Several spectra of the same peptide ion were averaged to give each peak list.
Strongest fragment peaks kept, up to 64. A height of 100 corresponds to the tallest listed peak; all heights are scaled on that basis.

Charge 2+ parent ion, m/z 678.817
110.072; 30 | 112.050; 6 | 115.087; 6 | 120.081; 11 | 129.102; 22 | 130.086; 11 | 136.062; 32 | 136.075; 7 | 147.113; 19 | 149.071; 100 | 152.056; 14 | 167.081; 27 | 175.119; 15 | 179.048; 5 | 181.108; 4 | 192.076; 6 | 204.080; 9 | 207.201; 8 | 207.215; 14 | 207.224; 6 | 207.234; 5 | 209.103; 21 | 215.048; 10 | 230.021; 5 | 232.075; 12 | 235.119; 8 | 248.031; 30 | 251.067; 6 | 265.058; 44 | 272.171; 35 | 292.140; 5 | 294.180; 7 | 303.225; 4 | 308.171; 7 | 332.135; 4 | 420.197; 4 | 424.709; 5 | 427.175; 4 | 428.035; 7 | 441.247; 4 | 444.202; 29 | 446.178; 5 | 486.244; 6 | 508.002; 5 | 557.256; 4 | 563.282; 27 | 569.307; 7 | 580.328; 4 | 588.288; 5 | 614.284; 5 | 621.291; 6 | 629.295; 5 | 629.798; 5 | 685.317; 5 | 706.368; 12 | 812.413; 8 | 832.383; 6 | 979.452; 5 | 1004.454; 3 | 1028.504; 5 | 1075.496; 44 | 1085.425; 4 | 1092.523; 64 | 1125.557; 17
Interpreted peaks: 147.113 y1 | 294.180 y2 | 441.247 y3 | 569.307 y5 | 706.368 y6 | 486.244 y8²⁺ | 1028.504 y9 | 1125.557 y10 | 563.282 y10²⁺ | 232.075 b2 | 129.102 y1-H2O | 130.086 y1-NH3 | 204.080 a2 | 292.140 internal PGH | 420.197 internal PGHQ | 557.256 internal PGHQH | 614.284 internal PGHQHG | 110.072 imm. H | 120.081 imm. F
Suggested sequence: AC(cam)PGHQHGAFFK [99%]
Modifications: carbamidomethylation on C2 | Molecular formula: C61H85N19O15S | Intensity explained: 25% | Residues the ladder does not order: A1-C2, H5-Q6, G8-A9

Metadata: In terms of species, the sample is from Escherichia coli. Fragmentation: HCD.